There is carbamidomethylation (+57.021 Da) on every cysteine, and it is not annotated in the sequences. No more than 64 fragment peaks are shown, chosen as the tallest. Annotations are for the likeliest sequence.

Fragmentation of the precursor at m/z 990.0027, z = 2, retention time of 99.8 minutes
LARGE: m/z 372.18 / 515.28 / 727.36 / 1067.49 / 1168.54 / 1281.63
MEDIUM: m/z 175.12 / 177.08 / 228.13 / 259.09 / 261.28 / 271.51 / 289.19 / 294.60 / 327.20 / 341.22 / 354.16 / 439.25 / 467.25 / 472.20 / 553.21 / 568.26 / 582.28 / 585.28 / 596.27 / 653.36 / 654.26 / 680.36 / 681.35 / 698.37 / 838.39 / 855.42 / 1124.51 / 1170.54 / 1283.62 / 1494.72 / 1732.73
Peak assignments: {"289.19": "y3 +AAK", "515.28": "y5 +PE", "727.36": "y7 +PD", "855.42": "y8 +Q", "1067.49": "y10 +PD", "1168.54": "y11 +T", "1281.63": "y12 +I", "1494.72": "y14 +NV", "259.09": "b2 +EE", "372.18": "b3 +L", "698.37": "b6 +INV", "838.39": "y8-NH3", "354.16": "b3-H2O", "467.25": "b4-H2O", "582.28": "b5-NH3", "680.36": "b6-H2O", "681.35": "b6-NH3", "228.13": "int(IN)", "327.20": "int(INV)", "341.22": "int(LIN)"}
Suggested sequence: EELINVITPDQPDPEAAK (0.99)
Molecular formula: C86H139N21O32 | Error: +0.7 ppm | Explained intensity: 79% | Backbone bonds with an ion: 10 of 17 | Protein match: CotJC protein (BATR1942_10415, A0ABM5LYM1) | Position in protein: 6-23 | Taxon: Bacillus atrophaeus

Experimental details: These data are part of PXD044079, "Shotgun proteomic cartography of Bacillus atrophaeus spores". Sample source (organism): Bacillus atrophaeus ATCC 9372. Experimental condition: strain: ATCC 9372; material: spores; extract: SDS-PAGE single band, trypsin digest. enzyme=trypsin. The spectra were recorded on Q Exactive HF.